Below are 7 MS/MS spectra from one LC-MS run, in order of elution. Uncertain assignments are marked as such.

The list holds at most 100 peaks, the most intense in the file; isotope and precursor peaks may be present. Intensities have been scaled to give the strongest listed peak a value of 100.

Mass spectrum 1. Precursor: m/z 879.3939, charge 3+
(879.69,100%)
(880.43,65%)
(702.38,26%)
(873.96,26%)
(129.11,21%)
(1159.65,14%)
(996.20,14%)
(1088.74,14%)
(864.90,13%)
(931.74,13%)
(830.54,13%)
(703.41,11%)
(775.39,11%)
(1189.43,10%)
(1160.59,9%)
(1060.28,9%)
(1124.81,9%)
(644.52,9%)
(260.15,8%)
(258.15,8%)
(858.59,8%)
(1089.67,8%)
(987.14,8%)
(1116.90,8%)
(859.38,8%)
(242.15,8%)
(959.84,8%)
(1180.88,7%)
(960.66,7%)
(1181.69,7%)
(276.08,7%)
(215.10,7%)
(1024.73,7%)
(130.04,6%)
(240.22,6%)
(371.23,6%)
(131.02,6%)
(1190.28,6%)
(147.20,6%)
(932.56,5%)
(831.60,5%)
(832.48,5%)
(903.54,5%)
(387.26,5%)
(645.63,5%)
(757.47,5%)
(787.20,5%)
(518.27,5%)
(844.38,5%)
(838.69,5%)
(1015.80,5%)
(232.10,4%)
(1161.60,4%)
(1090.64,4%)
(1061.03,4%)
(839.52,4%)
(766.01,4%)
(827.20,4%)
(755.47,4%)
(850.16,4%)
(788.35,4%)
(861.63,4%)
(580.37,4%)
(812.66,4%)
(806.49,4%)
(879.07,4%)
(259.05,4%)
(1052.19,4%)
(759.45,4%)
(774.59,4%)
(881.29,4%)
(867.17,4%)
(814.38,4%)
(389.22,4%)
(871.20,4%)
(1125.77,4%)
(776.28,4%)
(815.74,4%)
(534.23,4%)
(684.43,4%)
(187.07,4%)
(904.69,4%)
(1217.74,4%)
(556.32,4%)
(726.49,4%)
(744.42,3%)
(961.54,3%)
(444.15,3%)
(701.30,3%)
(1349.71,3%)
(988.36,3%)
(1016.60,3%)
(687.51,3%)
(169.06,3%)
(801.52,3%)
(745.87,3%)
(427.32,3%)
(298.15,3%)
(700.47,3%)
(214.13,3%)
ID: (+57.02)-TTEEKEGEGESDKAEEKPAEEEK
Confidence in the match: 0.65
Close rivals: -
Observed mass: 2635.160 Da
Peaks accounted for: y1 +K = 147.20, y2 +E = 276.08, y4 +EE = 534.23, y6 +PA = 702.38, y7 +K = 830.54, y9 +EE = 1088.74, y10 +A = 1159.65, y10 2+ = 580.37, y11 2+ +K = 644.52, y15 2+ = 838.69, y17 2+ +GE = 931.74, y18 2+ +E = 996.20, y19 2+ +K = 1060.28, y20 2+ +E = 1124.81, y21 2+ +E = 1189.43, b2 +(+57.02)-TT = 260.15, b3 +E = 389.22, b4 +E = 518.27, b6 +KE = 775.39, b19 2+ = 1052.19, b20 2+ +E = 1116.90, y1-H2O = 129.11, y3-H2O = 387.26, y6-H2O = 684.43, b2-H2O = 242.15, b3-H2O = 371.23, b7-H2O = 814.38, b14-H2O 2+ = 766.01, a2 = 232.10, y6 M+1 = 703.41, b6 M+1 = 776.28, y7 M+1 = 831.60, y9 M+1 = 1089.67, y10 M+1 = 1160.59

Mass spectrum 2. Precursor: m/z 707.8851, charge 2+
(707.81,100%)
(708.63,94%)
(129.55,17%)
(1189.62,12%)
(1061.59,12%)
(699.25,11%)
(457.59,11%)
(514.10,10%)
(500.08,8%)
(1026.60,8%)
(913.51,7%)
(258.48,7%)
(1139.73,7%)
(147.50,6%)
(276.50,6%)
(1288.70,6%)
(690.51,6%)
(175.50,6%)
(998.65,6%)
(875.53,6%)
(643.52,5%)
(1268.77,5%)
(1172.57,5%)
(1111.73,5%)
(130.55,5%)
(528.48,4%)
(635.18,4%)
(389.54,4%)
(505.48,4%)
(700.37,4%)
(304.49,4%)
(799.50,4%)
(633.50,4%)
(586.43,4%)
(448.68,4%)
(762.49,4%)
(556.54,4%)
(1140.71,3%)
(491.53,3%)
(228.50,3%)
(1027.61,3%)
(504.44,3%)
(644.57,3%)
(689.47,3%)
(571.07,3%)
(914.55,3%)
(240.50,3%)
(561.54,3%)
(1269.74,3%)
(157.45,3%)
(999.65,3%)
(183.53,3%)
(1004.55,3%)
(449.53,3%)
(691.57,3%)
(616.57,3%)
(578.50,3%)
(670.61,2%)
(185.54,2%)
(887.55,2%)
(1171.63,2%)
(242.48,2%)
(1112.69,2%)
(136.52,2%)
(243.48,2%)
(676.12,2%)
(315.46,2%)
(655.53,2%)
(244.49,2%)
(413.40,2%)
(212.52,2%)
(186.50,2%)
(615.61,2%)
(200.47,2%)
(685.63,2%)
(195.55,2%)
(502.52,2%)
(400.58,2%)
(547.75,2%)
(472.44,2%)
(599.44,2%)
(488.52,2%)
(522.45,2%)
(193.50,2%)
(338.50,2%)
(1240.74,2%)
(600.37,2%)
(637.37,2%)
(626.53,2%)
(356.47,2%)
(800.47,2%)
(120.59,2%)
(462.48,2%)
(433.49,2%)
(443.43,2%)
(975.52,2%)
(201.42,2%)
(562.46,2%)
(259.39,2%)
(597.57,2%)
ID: KRAD(+57.02)AAENLLEK
Confidence in the match: 0.35
Close rivals: (+57.02)-KRADAAENLLEK (prob. 0.20); K(+57.02)RADAAENLLEK (prob. 0.15)
Observed mass: 1413.756 Da
Peaks accounted for under the best match: y4 = 502.52, y5 +N = 616.57, y8 +AAE = 887.55, b3 +KRA = 356.47, b4 +D(+57.02) = 528.48, b5 +A = 599.44, b7 +AE = 799.50, b8 +N = 913.51, b8 2+ = 457.59, b9 +L = 1026.60, b9 2+ = 514.10, b10 +L = 1139.73, b11 +E = 1268.77, precursor-H2O 2+ = 699.25, b7 M+1 = 800.47, b8 M+1 = 914.55, b9 M+1 = 1027.61, b10 M+1 = 1140.71

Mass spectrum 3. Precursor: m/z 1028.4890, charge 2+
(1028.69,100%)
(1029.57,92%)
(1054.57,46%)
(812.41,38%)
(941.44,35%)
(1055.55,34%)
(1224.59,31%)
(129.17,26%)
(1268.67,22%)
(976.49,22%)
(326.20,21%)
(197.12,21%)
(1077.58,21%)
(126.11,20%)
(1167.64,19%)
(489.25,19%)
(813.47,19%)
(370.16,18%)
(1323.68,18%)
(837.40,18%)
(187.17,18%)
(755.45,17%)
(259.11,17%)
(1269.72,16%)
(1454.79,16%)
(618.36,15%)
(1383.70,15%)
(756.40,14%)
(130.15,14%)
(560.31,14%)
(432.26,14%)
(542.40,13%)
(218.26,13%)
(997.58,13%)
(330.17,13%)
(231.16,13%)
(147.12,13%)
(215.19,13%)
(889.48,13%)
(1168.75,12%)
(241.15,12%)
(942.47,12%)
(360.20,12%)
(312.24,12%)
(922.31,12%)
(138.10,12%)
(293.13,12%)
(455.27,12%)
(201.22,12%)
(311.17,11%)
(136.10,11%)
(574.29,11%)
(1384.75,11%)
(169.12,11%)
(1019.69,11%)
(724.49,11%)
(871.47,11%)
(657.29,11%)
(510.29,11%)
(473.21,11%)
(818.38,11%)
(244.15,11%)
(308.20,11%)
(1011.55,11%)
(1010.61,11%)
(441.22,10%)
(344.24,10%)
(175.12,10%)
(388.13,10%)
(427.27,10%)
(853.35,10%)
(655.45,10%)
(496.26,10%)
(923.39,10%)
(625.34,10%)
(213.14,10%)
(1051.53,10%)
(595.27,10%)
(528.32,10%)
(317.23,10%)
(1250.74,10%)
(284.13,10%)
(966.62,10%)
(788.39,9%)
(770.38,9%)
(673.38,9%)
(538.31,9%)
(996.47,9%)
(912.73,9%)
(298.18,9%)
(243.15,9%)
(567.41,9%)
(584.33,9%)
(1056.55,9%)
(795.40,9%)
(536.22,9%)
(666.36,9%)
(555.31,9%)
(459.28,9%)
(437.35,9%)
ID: LTEEEADTILEGHED(+57.02)VAK
Confidence in the match: 0.35
Close rivals: LTEEEADTILEGHE(+57.02)DVAK (prob. 0.20); LTEEEADTILEGH(+57.02)EDVAK (prob. 0.15)
Observed mass: 2054.963 Da
Peaks accounted for under the best match: y1 +K = 147.12, y2 +A = 218.26, y3 +V = 317.23, y4 +D(+57.02) = 489.25, y5 +E = 618.36, y6 +H = 755.45, y7 +G = 812.41, y8 +E = 941.44, y9 +L = 1054.57, y10 +I = 1167.64, y11 +T = 1268.67, y12 +D = 1383.70, y13 +A = 1454.79, b2 +LT = 215.19, b3 +E = 344.24, b4 +E = 473.21, b6 +EA = 673.38, b7 +D = 788.39, b8 +T = 889.48, y1-H2O = 129.17, y7-NH3 = 795.40, b2-H2O = 197.12, b3-H2O = 326.20, b4-H2O = 455.27, b5-H2O = 584.33, b7-H2O = 770.38, b8-H2O = 871.47, a2 = 187.17, a5 = 574.29, precursor-H2O 2+ = 1019.69, y7 M+1 = 813.47, y8 M+1 = 942.47, y9 M+1 = 1055.55, y10 M+1 = 1168.75, y11 M+1 = 1269.72, y12 M+1 = 1384.75

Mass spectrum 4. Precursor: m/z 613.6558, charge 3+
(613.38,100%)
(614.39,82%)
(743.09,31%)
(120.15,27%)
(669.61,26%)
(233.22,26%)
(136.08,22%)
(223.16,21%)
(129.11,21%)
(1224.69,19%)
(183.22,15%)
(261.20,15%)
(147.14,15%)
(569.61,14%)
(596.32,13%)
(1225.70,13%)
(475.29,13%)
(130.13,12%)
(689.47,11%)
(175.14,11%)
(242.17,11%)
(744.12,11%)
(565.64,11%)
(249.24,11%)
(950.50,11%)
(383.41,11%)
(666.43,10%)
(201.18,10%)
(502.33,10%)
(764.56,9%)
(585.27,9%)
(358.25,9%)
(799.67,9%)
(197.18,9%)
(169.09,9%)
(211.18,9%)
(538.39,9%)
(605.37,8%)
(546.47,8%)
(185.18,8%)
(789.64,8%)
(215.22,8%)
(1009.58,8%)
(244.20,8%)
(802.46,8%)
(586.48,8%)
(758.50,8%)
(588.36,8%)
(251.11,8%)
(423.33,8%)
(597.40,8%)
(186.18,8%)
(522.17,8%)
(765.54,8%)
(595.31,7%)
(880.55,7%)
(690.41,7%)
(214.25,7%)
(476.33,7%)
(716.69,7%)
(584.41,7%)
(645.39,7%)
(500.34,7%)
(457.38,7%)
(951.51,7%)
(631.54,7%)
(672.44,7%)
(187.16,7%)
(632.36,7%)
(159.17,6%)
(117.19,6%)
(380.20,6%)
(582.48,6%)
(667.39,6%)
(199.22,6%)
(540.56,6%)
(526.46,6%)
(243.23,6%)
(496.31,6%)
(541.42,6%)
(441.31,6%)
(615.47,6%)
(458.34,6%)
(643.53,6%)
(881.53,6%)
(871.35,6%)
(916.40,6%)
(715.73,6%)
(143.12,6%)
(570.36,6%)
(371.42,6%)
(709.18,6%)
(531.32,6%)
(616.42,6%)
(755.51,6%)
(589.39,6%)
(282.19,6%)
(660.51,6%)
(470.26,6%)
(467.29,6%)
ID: (+57.02)-SPIFIGSAEDVKDYLK
Confidence in the match: 0.60
Close rivals: -
Observed mass: 1837.946 Da
Peaks accounted for: y1 +K = 147.14, y3 +YL = 423.33, y4 +D = 538.39, y5 +K = 666.43, y6 2+ +V = 383.41, y7 +D = 880.55, y8 +E = 1009.58, y10 2+ +SA = 584.41, y11 +G = 1224.69, y12 2+ +I = 669.61, y13 2+ +F = 743.09, y14 2+ +I = 799.67, b2 +(+57.02)-SP = 242.17, b4 +IF = 502.33, b6 +IG = 672.44, b13 2+ = 709.18, y1-H2O = 129.11, a1 = 117.19, a2 = 214.25, imm. F = 120.15, imm. Y = 136.08, y11 M+1 = 1225.70

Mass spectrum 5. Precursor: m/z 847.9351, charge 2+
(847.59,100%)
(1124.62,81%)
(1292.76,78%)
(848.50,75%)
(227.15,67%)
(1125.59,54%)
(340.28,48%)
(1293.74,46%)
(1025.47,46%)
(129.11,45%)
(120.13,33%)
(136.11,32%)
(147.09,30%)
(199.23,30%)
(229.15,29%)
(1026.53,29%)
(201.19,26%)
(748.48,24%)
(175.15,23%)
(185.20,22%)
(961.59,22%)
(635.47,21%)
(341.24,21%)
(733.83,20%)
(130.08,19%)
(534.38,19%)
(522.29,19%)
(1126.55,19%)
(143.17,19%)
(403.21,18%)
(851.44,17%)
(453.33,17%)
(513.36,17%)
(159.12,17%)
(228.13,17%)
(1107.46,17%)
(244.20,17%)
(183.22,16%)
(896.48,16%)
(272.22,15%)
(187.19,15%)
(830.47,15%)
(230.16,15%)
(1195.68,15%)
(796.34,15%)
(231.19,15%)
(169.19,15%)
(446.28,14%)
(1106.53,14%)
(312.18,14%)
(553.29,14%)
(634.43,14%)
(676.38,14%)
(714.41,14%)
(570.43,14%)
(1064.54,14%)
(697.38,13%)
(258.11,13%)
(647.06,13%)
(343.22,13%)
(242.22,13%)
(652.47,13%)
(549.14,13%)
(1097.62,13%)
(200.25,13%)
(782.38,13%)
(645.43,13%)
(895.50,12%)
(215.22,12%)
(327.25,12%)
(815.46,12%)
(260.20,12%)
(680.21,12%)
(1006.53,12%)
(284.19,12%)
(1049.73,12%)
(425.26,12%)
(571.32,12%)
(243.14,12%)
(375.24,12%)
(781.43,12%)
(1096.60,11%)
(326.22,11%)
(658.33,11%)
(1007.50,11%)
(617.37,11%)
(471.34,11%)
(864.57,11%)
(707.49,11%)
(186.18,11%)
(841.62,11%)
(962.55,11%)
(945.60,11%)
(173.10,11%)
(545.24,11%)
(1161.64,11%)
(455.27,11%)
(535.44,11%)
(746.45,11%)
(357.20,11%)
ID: TQVHSVEDEVPELIV selected as M+1
Confidence in the match: 0.85
Close rivals: -
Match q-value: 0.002
Taxon: Exaiptasia diaphana
Observed mass: 1693.856 Da (M+1 peak)
Peaks accounted for: y5 = 570.43, b5 = 553.29, b6 +V = 652.47, b7 +E = 781.43, b8 +D = 896.48, b9 +E = 1025.47, b10 +V = 1124.62, y3-H2O = 326.22, y4-H2O = 455.27, y8-H2O = 895.50, b3-NH3 = 312.18, b6-H2O = 634.43, b10-H2O = 1106.53, b10-NH3 = 1107.46, b9 M+1 = 1026.53, b10 M+1 = 1125.59

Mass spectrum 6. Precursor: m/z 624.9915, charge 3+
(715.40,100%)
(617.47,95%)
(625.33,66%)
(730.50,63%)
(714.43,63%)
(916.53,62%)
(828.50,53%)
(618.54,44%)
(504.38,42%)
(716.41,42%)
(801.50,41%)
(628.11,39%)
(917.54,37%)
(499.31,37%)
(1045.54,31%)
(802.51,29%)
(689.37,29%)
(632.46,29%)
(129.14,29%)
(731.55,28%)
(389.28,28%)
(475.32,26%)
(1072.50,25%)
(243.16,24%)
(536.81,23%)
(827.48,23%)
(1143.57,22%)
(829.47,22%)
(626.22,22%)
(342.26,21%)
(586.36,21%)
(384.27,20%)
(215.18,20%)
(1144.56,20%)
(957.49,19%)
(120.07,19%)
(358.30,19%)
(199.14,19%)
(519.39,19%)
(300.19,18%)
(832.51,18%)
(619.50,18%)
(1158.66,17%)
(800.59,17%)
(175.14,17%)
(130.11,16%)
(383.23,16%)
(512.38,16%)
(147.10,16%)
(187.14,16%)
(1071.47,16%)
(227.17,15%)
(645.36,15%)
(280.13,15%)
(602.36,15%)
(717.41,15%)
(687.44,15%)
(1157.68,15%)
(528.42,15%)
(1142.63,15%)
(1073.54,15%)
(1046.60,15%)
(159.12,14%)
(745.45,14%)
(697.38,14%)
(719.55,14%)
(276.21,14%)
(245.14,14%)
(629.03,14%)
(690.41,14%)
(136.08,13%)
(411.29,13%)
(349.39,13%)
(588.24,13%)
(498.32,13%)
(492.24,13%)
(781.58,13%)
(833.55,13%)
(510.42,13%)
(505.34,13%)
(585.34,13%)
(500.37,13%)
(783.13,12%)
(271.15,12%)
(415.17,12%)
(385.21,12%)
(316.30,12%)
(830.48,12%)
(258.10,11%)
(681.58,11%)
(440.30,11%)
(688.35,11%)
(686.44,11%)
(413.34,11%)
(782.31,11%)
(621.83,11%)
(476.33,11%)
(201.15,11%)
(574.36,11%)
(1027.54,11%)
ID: NRLN(+0.98)SELEDAIIDLEK
Confidence in the match: 0.90
Close rivals: -
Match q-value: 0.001
Observed mass: 1871.953 Da
Peaks accounted for: y1 +K = 147.10, y2 +E = 276.21, y3 +L = 389.28, y4 +D = 504.38, y5 +I = 617.47, y6 +I = 730.50, y7 +A = 801.50, y8 +D = 916.53, y9 +E = 1045.54, y10 +L = 1158.66, y13 2+ +N(+0.98)SE = 745.45, b2 +NR = 271.15, b2 2+ = 136.08, b3 +L = 384.27, b4 +N(+0.98) = 499.31, b5 +S = 586.36, b6 +E = 715.40, b6 2+ = 358.30, b7 +L = 828.50, b8 +E = 957.49, b9 +D = 1072.50, b9 2+ = 536.81, b10 +A = 1143.57, y1-H2O = 129.14, b6-H2O = 697.38, a2 = 243.16, b4 M+1 = 500.37, y4 M+1 = 505.34, y5 M+1 = 618.54, b6 M+1 = 716.41, y6 M+1 = 731.55, b7 M+1 = 829.47, y8 M+1 = 917.54, y9 M+1 = 1046.60, b9 M+1 = 1073.54, b10 M+1 = 1144.56

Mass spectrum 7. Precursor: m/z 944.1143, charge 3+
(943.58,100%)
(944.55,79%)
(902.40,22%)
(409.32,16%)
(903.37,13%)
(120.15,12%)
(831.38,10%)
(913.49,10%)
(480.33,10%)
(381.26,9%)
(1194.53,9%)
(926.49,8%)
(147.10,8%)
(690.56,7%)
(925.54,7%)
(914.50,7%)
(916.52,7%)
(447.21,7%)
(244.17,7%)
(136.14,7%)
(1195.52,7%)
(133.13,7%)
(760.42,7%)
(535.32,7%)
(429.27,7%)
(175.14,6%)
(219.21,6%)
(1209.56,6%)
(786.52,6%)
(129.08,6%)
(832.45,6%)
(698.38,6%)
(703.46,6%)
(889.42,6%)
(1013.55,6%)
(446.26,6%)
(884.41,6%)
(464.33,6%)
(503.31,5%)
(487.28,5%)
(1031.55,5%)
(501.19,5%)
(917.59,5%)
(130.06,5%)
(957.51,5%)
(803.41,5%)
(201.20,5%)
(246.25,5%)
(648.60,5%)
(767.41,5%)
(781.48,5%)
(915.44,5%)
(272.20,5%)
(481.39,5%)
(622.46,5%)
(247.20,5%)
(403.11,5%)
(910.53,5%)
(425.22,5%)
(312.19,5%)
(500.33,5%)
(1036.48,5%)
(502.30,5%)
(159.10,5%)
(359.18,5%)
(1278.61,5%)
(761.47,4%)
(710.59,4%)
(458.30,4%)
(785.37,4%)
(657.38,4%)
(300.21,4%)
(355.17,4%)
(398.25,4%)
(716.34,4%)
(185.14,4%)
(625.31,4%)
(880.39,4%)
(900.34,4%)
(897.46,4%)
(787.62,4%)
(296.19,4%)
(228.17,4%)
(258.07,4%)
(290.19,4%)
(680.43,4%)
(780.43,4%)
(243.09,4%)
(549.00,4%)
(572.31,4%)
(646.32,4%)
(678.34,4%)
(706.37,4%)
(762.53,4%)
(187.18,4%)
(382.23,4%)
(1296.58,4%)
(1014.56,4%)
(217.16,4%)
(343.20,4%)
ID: C(+39.99)RASEEDAPPLSVQLYDLLYENHK
Confidence in the match: 0.70
Close rivals: -
Observed mass: 2829.321 Da
Peaks accounted for: y1 +K = 147.10, y3 +NH = 398.25, y5 +YE = 690.56, y6 +L = 803.41, y7 +L = 916.52, y8 +D = 1031.55, y9 +Y = 1194.53, b2 +C(+39.99)R = 300.21, b4 +AS = 458.30, b6 +EE = 716.34, b7 +D = 831.38, b8 +A = 902.40, b9 2+ +P = 500.33, b10 2+ +P = 549.00, b11 +L = 1209.56, b12 +S = 1296.58, y8-H2O = 1013.55, b8-H2O = 884.41, a2 = 272.20, a3 = 343.20, imm. Y = 136.14, b7 M+1 = 832.45, b8 M+1 = 903.37, y9 M+1 = 1195.52

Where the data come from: The sample was taken from Exaiptasia diaphana. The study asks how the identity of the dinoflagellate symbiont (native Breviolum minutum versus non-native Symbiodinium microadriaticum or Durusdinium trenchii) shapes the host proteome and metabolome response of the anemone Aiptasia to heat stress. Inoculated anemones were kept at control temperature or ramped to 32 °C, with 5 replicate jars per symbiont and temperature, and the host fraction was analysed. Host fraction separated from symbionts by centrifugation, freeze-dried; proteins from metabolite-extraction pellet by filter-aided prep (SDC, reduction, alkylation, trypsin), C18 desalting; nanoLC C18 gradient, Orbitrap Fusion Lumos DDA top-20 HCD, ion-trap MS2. The sample: material: host tissue fraction (symbionts removed). Proteolysis: trypsin. Instrument: Orbitrap Fusion Lumos, HCD. Fragment tolerance: 0.5 m/z.